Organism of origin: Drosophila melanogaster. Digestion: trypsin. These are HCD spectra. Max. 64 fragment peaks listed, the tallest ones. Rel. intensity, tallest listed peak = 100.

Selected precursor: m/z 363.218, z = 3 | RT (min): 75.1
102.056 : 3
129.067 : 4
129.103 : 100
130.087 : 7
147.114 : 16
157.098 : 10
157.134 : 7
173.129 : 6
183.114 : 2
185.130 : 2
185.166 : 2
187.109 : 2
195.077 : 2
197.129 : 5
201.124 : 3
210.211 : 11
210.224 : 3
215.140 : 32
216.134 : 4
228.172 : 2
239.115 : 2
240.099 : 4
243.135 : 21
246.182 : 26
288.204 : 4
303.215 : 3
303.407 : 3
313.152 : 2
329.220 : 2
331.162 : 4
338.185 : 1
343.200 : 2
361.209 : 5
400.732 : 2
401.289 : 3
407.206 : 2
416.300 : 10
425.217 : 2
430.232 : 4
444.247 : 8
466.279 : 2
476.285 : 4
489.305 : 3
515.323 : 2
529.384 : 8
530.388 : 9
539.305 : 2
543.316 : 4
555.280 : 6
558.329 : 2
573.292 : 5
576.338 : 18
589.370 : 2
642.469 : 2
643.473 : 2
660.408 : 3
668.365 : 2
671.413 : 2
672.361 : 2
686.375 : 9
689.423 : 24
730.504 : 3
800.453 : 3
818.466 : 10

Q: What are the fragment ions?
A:
147.114  y1
246.182  y2
361.209  y3
489.305  y4
576.338  y5
689.423  y6
818.466  y7
466.279  y8++
157.098  b2
130.087  y1-NH3
228.172  y2-H2O
343.200  y3-H2O
558.329  y5-H2O
671.413  y6-H2O
800.453  y7-H2O
400.732  y7-H2O++
129.103  a2
173.129  internal-IS-CO
183.114  internal-IS-H2O
201.124  internal-IS
215.140  internal-LE-CO
216.134  internal-SK
243.135  internal-LE
313.152  internal-SKD-H2O
329.220  internal-ISK
331.162  internal-SKD
430.232  internal-SKDV
444.247  internal-ISKD
102.056  immonium E

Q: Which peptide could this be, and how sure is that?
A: GVLEISKDVK (high)

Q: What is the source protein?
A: dihydrolipoyllysine-residue acetyltransferase (Dlat, Q9VM14), residues 397 to 406; it is shared, with other genes numbering 1.

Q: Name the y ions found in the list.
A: y1, y2, y3, y4, y5, y6, y7 and y8.

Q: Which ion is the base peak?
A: Identity of m/z 129.103: a2 - the first 2 residues (GV), charge 1+, minus CO.